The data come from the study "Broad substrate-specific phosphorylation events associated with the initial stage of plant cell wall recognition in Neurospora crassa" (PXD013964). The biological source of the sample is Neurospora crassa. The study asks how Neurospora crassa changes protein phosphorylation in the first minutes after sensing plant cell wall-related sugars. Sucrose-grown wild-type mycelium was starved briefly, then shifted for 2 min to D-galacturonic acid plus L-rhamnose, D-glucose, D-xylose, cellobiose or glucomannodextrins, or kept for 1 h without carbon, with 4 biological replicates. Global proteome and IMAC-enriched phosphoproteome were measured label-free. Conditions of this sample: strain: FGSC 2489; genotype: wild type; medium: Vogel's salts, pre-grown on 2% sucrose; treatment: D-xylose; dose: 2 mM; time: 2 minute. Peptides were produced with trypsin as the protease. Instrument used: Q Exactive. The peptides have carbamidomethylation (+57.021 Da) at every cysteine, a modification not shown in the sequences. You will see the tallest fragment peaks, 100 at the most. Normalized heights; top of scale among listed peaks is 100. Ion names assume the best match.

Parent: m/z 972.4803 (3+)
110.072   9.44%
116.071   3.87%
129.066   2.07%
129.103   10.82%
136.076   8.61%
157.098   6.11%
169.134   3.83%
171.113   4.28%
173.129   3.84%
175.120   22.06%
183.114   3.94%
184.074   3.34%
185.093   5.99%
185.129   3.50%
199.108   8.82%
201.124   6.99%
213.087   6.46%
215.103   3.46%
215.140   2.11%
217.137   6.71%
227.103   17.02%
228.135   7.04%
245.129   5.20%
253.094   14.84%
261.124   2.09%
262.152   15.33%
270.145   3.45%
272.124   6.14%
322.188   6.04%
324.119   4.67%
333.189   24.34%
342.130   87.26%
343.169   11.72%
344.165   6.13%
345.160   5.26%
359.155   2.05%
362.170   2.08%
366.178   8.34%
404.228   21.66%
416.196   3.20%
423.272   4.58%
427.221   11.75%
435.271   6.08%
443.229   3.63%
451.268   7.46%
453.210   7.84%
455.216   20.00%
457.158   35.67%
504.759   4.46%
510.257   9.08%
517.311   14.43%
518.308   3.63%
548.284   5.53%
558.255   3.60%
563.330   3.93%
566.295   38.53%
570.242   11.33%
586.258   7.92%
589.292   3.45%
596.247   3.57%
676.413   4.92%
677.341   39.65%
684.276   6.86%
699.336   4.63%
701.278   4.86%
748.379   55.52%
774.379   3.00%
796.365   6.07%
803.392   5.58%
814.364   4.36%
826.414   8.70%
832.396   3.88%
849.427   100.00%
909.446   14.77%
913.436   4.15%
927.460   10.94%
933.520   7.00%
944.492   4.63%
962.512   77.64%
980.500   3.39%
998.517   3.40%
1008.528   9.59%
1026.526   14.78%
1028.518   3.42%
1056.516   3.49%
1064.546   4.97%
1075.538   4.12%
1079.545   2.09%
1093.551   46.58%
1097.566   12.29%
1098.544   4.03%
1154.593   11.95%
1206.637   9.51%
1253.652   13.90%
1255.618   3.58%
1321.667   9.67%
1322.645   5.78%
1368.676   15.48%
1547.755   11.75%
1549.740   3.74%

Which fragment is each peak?
mz,ion
110.072,Imm-H
129.066,internal-AG
129.103,internal-GV-28
136.076,Imm-Y
157.098,internal-GV
171.113,internal-VA
173.129,a2
175.120,y1
183.114,b2-18
185.093,internal-DP-28
185.129,internal-LA
199.108,internal-PE-28
201.124,b2
213.087,internal-DP
215.103,internal-VD
215.140,internal-LT
227.103,internal-PE
228.135,internal-VAG
253.094,internal-HD
261.124,internal-PY
262.152,y2
272.124,internal-GVD
324.119,internal-DPE-18
333.189,y3
342.130,internal-DPE
345.160,internal-ACL
362.170,internal-PYT
366.178,y7-17(2+)
404.228,y4
416.196,internal-ACLA
423.272,a4
451.268,b4
453.210,internal-SLHD
455.216,internal-PEDL
457.158,internal-DPED
504.759,b9-18(2+)
517.311,y5
548.284,b5-18
566.295,b5
586.258,internal-PEDLM
677.341,y6
699.336,internal-PEDLML
748.379,y7
774.379,y14(2+)
826.414,b7
832.396,y8-17
849.427,y8
909.446,b8-18
927.460,b8
962.512,y9
1026.526,b9
1075.538,y10-18
1093.551,y10
1097.566,b10
1154.593,b11
1206.637,y11
1253.652,b12
1321.667,y12
1368.676,b13
1547.755,y14

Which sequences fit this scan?
LSLHDPYTVAGVDPEDLMLTACLAASR, 99%

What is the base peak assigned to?
m/z 849.427 is assigned as y8, that is, the last 8 residues (TACLAASR), charge 1+.

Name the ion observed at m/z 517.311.
Identity of m/z 517.311: y5 - the last 5 residues (LAASR), charge 1+.